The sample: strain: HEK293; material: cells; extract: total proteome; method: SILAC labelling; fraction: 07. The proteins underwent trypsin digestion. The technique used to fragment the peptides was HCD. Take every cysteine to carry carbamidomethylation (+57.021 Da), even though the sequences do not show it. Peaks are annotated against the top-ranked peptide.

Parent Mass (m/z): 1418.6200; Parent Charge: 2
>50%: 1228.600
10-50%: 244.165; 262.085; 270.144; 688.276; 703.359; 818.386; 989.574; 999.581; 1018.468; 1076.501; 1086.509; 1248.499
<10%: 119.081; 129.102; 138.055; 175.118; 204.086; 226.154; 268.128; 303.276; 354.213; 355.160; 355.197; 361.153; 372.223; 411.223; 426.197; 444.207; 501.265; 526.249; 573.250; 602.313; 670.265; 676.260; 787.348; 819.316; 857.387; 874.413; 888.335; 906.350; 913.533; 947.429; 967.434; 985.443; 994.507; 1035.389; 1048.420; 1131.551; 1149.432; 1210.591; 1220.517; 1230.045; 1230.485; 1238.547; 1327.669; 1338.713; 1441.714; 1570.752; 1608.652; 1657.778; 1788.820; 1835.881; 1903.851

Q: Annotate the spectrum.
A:
y11: 1228.600
b2: 262.085
y9: 1018.468
y2: 244.165
y6: 703.359
y7: 818.386
y12: 1327.669
y8: 947.429
y13: 1441.714
int(PSTSAE): 573.250
b3: 361.153
y15: 1657.778
y23++: 1238.547
y3-NH3: 355.197
y14: 1570.752
y3-H2O: 354.213
y5: 602.313
y4: 501.265
y11-H2O: 1210.591
y16: 1788.820
y3: 372.223
int(EQP): 355.160
y17: 1903.851
int(PIAED): 526.249
b15: 1608.652
y23-NH3++: 1230.045
int(PIAE): 411.223
y2-H2O: 226.154
b10: 1048.420
int(PSTSA): 444.207
y1-H2O: 129.102
y10: 1131.551

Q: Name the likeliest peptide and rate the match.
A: TCVPSTSAEDMSENVPIAEDTTEQPK - 99%

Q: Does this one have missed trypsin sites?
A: None.

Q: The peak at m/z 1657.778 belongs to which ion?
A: At m/z 1657.778: y15, corresponding to the last 15 residues (SENVPIAEDTTEQPK), charge 1+.

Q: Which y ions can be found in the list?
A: y2, y3, y4, y5, y6, y7, y8, y9, y10, y11, y12, y13, y14, y15, y16, y17 and y23.

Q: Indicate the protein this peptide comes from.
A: Rab proteins geranylgeranyltransferase component A 1 (CHM, P24386), residues 186 to 211.